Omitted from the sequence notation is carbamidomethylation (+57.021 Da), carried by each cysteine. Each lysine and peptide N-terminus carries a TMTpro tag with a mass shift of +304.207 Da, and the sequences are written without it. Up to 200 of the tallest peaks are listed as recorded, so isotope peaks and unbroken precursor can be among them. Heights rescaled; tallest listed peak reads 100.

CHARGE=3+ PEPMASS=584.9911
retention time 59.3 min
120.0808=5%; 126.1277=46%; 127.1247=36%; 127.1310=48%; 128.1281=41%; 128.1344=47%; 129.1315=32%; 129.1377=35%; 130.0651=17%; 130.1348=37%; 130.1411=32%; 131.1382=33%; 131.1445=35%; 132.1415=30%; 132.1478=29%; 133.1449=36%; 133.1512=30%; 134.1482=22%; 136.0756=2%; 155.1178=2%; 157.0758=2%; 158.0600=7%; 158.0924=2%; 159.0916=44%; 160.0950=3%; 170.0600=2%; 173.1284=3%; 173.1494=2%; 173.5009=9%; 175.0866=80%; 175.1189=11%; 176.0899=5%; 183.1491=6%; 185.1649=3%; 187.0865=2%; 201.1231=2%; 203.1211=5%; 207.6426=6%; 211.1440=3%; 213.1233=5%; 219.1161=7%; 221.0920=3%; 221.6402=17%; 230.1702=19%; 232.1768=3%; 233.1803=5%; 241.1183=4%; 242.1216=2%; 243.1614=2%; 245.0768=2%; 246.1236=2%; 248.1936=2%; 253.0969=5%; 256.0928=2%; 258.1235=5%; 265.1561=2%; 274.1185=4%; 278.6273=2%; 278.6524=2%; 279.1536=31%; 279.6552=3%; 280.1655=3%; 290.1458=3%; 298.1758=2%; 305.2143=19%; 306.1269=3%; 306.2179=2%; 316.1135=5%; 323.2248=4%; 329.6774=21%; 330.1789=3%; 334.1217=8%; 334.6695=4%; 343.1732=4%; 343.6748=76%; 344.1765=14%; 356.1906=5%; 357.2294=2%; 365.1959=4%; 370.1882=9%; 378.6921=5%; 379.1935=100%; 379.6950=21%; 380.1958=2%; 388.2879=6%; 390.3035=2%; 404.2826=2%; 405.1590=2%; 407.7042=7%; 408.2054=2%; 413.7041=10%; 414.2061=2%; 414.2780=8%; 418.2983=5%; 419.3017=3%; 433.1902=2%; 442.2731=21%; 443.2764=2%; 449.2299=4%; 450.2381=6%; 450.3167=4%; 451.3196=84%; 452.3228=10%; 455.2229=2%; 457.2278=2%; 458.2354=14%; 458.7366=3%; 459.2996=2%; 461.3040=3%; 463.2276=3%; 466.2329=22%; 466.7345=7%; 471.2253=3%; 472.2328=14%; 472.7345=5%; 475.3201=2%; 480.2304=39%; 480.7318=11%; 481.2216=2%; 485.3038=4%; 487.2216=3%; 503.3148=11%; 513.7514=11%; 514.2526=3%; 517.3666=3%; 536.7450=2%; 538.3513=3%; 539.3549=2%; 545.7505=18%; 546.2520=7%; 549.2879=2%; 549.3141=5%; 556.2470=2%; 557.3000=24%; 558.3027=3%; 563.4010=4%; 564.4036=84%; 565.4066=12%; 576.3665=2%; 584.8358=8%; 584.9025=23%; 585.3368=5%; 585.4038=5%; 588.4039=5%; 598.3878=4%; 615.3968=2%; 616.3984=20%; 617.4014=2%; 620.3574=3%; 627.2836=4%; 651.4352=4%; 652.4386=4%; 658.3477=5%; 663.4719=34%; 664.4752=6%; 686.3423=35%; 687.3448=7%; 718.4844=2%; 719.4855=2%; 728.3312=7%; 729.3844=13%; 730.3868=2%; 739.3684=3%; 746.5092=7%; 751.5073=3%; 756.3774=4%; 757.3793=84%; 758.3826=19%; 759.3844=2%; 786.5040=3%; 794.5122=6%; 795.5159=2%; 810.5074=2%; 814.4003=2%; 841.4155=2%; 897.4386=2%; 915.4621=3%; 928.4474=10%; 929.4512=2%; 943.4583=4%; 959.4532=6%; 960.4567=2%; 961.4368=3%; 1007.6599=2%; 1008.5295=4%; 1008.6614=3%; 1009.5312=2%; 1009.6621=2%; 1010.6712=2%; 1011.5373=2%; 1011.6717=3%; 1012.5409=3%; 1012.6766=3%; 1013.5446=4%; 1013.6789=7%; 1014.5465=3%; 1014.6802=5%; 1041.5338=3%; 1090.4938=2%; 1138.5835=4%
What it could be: {"HDEAWM[+15.9949]VLK": "90%", "HDEAW[+15.9949]MVLK": "10%"}
Same sequence; the site is what is uncertain.
Modified residues: oxidation on M6 | Precursor error: -0.6 ppm | Cleavages seen: 8 of 8 | Taxon: Rattus norvegicus | Neutral mass: 1751.951 Da
Peak identities under the best match: 379.19 b4 2+; 451.32 y1; 564.40 y2; 757.38 b4; 343.67 b3 2+; 127.13 reporter ion; 128.13 reporter ion; 126.13 reporter ion; 159.09 imm. W; 128.13 reporter ion; 130.13 reporter ion; 127.12 reporter ion; 133.14 reporter ion; 131.14 reporter ion; 129.14 reporter ion; 686.34 b3; 663.47 y3; 131.14 reporter ion; 129.13 reporter ion; 130.14 reporter ion; 279.15 b2 2+; 133.15 reporter ion; 132.14 reporter ion; 132.15 reporter ion; 557.30 b2; 134.15 reporter ion; 442.27 b1; 379.70 b4 2+ M+1; 758.38 b4 M+1; 305.21 intact tag; 545.75 b6 2+; 221.64 b1 2+; 344.18 b3 2+ M+1; 472.23 b5 2+; 729.38 a4; 565.41 y2 M+1; 452.32 y1 M+1; 370.19 b4-H2O 2+; 414.28 a1; 334.12 int. WM[+15.9949]; 546.25 b6 2+ M+1; 746.51 y4-CH4SO; 687.34 b3 M+1; 664.48 y3 M+1; 258.12 int. AW; 658.35 a3; 472.73 b5 2+ M+1; 316.11 int. DEA; 334.67 b3-H2O 2+; 943.46 b5; 558.30 b2 M+1; 306.13 int. WM[+15.9949]-CO; 915.46 a5; 160.10 imm. W M+1; 463.23 b5-H2O 2+; 739.37 b4-H2O; 279.66 b2 2+ M+1; 810.51 y4; 245.08 int. DE; 433.19 int. WM[+15.9949]V; 443.28 b1 M+1; 380.20 b4 2+ M+2; 730.39 a4 M+1; 1090.49 b6; 536.75 b6-H2O 2+; 759.38 b4 M+2; 306.22 intact tag M+1; 405.16 int. AWM[+15.9949]

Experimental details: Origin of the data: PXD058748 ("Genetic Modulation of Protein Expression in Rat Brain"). Species: Rattus norvegicus. The proteins underwent trypsin digestion. Which instrument and fragmentation? Orbitrap Fusion and HCD.